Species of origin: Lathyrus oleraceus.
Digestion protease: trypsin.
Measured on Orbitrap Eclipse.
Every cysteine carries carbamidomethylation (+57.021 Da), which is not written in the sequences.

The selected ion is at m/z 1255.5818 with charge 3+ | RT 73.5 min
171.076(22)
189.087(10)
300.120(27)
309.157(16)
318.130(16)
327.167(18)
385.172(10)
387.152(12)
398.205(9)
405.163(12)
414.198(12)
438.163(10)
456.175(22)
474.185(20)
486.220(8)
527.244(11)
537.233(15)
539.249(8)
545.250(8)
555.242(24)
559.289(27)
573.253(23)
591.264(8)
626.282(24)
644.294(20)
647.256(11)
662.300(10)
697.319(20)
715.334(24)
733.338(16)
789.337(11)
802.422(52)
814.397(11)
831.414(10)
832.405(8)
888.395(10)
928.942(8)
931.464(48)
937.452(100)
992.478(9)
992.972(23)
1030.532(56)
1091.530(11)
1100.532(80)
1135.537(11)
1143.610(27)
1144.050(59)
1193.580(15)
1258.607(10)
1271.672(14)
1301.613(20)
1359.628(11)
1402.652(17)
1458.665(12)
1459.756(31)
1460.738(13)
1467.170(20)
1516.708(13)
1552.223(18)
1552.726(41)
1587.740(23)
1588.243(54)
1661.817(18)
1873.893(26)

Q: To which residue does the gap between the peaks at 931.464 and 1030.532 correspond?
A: A residue mass of 99.068, that of valine (V), matches the observed gap of 99.068.

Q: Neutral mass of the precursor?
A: The value is 3763.724 Da, the product of (m/z − 1.00728) and 3.

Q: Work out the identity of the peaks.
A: b2-H2O (171.076); b2 (189.087); b3-H2O (300.120); internal PTQ-H2O (309.157); b3 (318.130); internal PTQ (327.167); b4-H2O (387.152); b4 (405.163); internal SPTQ (414.198); b5-H2O (474.185); internal PTQPD (539.249); y4 (559.289); b6-H2O (573.253); b6 (591.264); internal PTQPDS (626.282); b7-H2O (644.294); b7 (662.300); b8 (733.338); y6 (802.422); b9-H2O (814.397); y14^2+ (831.414); b9 (832.405); y16-NH3^2+ (928.942); y7 (931.464); y16^2+ (937.452); y17-H2O^2+ (992.478); y17-NH3^2+ (992.972); y8 (1030.532); y19-H2O^2+ (1091.530); y19^2+ (1100.532); y20-NH3^2+ (1135.537); y9 (1143.610); y20^2+ (1144.050); y21^2+ (1193.580); y10 (1271.672); y23^2+ (1301.613); y25^2+ (1402.652); y26-NH3^2+ (1458.665); y12 (1459.756); y26^2+ (1467.170); y27^2+ (1516.708); y28^2+ (1552.223); y28^2+ M+1 (1552.726); y29^2+ (1587.740); y29^2+ M+1 (1588.243); y14 (1661.817); y16 (1873.893)

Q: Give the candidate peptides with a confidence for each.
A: STESSVAAVESDSEVSPTQPDSDSTQIVESRPWEK, 0.99

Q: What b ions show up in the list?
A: b2, b3, b4, b6, b7, b8 and b9.

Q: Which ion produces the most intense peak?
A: Ion: y16^2+. m/z: 937.452. Corresponds to the last 16 residues (PDSDSTQIVESRPWEK), charge 2+.

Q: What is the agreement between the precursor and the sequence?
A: Since the calculated m/z is 1255.5801, the error works out to +1.4 ppm.